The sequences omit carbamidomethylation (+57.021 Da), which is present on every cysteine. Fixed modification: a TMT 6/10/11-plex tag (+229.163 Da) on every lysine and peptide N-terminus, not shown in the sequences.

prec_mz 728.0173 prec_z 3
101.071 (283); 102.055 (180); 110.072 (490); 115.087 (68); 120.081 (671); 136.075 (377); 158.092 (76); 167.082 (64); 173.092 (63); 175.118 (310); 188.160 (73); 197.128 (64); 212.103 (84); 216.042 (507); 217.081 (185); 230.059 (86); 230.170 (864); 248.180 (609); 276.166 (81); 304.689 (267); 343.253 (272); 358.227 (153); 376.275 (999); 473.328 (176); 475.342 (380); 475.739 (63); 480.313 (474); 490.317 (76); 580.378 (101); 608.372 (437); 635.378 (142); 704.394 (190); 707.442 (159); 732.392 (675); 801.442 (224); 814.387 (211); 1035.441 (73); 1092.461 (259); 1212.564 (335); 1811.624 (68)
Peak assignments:
- y1 +K, 376.28
- y2 +V, 475.34
- y3 +C, 635.38
- b1 +L, 343.25
- b2 +H, 480.31
- b3 +Q, 608.37
- b3++, 304.69
- b4 +V, 707.44
- b5++ +Y[Phospho], 475.74
- b7 +FD, 1212.56
- y4-H3PO4, 704.39
- y5-H3PO4, 801.44
- a3, 580.38
- immonium Q, 101.07
- immonium H, 110.07
- immonium F, 120.08
- immonium Y, 136.08
- immonium Y(ph), 216.04
- intact tag, 230.17
Candidates, best first:
1. LHQVY[Phospho]FDAPS[Phospho]CVK 0.99
Mods: phosphorylation on Y5 and phosphorylation on S10
Precursor mass error: +7.5 ppm
Backbone bonds with an ion: 9 of 12
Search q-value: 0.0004
Protein match: Synaptophysin (Syp, Q62277)
Order not shown by the fragments: F6-D7, A8-S10

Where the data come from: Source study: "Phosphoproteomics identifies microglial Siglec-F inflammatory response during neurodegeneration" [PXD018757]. The origin of the sample is Mus musculus. Experimental condition: method: TMT labelled, phosphopeptide enrichment, LC-MS/MS; extract: phosphotyrosine enrichment. Proteins were subjected to digestion with trypsin. Fragmentation by HCD.